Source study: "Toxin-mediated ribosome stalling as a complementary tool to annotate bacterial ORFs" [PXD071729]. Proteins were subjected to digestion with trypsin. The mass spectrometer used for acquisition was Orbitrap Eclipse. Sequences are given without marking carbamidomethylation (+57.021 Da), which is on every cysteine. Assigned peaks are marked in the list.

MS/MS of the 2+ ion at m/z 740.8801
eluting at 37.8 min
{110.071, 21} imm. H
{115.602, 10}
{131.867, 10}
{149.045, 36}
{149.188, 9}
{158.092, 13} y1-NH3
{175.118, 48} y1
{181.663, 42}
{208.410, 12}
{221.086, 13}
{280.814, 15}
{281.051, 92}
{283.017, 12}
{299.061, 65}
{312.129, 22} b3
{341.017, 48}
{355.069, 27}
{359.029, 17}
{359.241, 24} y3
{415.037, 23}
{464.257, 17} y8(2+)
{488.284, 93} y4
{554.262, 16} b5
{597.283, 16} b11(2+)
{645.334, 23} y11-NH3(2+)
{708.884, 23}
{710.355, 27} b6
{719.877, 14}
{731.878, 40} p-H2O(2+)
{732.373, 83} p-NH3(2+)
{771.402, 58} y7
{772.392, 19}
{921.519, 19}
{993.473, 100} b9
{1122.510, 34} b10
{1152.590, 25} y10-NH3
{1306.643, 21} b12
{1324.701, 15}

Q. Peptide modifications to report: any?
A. No, none.

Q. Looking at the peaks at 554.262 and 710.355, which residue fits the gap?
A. They sit 156.093 apart, and that matches arginine (R) (residue mass 156.101).

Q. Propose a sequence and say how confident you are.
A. SSHLERPADEALR
Confidence in the match: 99%
Alternatives: none in contention

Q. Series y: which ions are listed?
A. y1, y3, y4, y7 and y8.